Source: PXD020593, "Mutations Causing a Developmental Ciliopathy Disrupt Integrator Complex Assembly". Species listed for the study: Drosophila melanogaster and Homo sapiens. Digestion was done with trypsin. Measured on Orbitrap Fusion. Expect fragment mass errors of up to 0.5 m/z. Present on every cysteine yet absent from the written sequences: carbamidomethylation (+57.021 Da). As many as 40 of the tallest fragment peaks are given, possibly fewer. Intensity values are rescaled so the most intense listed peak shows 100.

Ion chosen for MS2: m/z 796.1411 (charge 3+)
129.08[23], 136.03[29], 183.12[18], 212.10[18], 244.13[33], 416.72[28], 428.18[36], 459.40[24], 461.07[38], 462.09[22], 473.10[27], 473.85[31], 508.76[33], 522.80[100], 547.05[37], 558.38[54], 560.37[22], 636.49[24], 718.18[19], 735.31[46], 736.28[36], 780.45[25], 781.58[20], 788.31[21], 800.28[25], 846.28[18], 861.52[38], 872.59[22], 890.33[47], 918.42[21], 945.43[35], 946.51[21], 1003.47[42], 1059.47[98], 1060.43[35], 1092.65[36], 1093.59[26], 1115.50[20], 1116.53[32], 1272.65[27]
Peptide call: QLSHGLVPIVAVLPTPLYLDLK (probable)
Modified residues: none
Elemental formula: C114H188N26O29
Theoretical neutral mass: 2385.4036 Da
Intensity explained: 44%
Cleavages seen: 7 of 21
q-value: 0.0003
Protein match: Transforming acidic coiled-coil protein, isoform K (tacc, A0A0B4JD97)
Residues: 607-628
Taxon: Drosophila melanogaster
Residues the ladder does not order: Q1-V7, V12-L13, P14-T15, P16-K22
Assignments: y1-H2O (129.08); Imm-Y (136.03); b8 2+ (416.72); b9 2+ (473.10); b10 2+ (522.80); b11 2+ (558.38); y11 2+ (636.49); b7 (735.31); y7 (861.52); b9 (945.43); b9 iso1 (946.51); y9 (1059.47); y9 iso1 (1060.43); b11 (1115.50)